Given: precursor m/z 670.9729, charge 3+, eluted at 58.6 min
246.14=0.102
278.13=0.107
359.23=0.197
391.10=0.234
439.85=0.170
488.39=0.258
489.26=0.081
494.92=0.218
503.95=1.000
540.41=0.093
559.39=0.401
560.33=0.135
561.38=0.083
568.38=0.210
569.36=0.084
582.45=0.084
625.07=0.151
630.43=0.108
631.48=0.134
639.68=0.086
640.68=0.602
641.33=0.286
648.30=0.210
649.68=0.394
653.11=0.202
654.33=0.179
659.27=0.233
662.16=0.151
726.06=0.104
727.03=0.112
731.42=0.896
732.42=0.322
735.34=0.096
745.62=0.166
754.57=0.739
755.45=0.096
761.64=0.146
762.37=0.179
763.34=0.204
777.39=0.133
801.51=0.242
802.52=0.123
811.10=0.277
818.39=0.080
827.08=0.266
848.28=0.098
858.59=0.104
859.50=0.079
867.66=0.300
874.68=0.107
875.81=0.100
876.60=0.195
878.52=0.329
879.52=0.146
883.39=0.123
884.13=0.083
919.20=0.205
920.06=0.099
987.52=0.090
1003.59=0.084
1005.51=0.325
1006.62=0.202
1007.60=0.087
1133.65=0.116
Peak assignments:
m/z 246.14: y2
m/z 278.13: b2
m/z 359.23: y3
m/z 391.10: b3
m/z 439.85: y8^2+
m/z 488.39: y4
m/z 489.26: y4 M+1
m/z 503.95: y9^2+
m/z 559.39: y5
m/z 560.33: y5 M+1
m/z 568.38: y10^2+
m/z 625.07: y11^2+
m/z 630.43: b6-H2O
m/z 640.68: b11^2+
m/z 648.30: b6
m/z 726.06: y13^2+
m/z 727.03: b13^2+
m/z 731.42: y7
m/z 732.42: y7 M+1
m/z 754.57: y14^2+
m/z 762.37: b14^2+
m/z 763.34: b7
m/z 811.10: y15^2+
m/z 827.08: b15^2+
m/z 867.66: y16^2+
m/z 876.60: b8
m/z 878.52: y8
m/z 879.52: y8 M+1
m/z 883.39: b16^2+
m/z 919.20: b17^2+
m/z 1005.51: b9
m/z 1133.65: b10
Putative peptide: NM[Dioxidation]LLGSDLEQM[Oxidation]GDAELAR 85% or something unlisted 15%
Modified residues: dioxidation on M2 and oxidation on M11; Error: -3.2 ppm

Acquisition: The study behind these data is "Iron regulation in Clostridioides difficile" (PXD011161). Sample origin: Clostridioides difficile 050-P50-2011. Sample details: material: cells (cytoplasmic proteome); genotype: wild type; treatment: high iron; dose: 15 µM iron; time: exponential growth phase; medium: Clostridium difficile minimal medium (CDMM). Proteins were cut into peptides with trypsin. The instrument in this experiment was LTQ Orbitrap Elite; ions were fragmented by CID. Low-resolution MS/MS; allow 0.5 m/z on fragment masses.